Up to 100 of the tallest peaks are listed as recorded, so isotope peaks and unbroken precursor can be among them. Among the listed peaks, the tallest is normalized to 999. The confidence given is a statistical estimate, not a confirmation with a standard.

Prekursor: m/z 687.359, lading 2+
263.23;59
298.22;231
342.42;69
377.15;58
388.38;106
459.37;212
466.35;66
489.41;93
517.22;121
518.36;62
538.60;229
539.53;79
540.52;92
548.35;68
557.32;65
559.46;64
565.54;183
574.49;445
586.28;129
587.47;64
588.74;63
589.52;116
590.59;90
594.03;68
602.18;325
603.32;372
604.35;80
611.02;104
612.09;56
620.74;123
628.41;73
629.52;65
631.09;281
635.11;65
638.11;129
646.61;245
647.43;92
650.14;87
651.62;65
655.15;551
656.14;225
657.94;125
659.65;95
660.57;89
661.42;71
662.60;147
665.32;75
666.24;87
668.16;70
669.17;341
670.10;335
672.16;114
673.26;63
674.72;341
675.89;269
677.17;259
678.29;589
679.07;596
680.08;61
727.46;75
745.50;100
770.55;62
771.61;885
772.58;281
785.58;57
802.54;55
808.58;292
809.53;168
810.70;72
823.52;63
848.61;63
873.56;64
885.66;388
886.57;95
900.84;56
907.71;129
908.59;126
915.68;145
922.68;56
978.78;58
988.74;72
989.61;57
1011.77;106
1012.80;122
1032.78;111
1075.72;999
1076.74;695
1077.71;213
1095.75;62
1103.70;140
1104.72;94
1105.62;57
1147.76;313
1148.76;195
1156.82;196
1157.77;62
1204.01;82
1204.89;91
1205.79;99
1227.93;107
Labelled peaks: 342.42 is b3 | 388.38 is y4 | 459.37 is y5 | 489.41 is b4 | 574.49 is y11++ | 586.28 is b5-NH3 | 603.32 is b5 | 604.35 is b5 iso1 | 631.09 is y12++ | 674.72 is y7 | 678.29 is prec-H2O++ | 770.55 is b7-NH3 | 771.61 is y8 | 772.58 is y8 iso1 | 885.66 is y9 | 886.57 is y9 iso1 | 915.68 is b8 | 1032.78 is y10 | 1147.76 is y11 | 1148.76 is y11 iso1 | 1156.82 is b11 | 1157.77 is b11 iso1 | 1227.93 is b12
Candidate peptides:
1. LLDM[+15.9949]NPSQAGIAK | 0.99
Mods: oxidation on M4; Calculated mass: 1372.7021 Da; Explained intensity: 33%; Bond coverage: 10 of 12; Precursor neutral mass: 1372.703 Da; Residues the ladder does not order: S7-Q8, G10-I11

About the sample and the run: The sample comes from Selaginella moellendorffii. The sample: run type: fraction series; material: green tissue; extract: native protein extract, size exclusion chromatography; fraction: SEC fraction 06. Peptides were produced with trypsin as the protease. Instrument: Orbitrap Fusion Lumos. Fragments were measured at unit resolution, so match them within 0.5 m/z.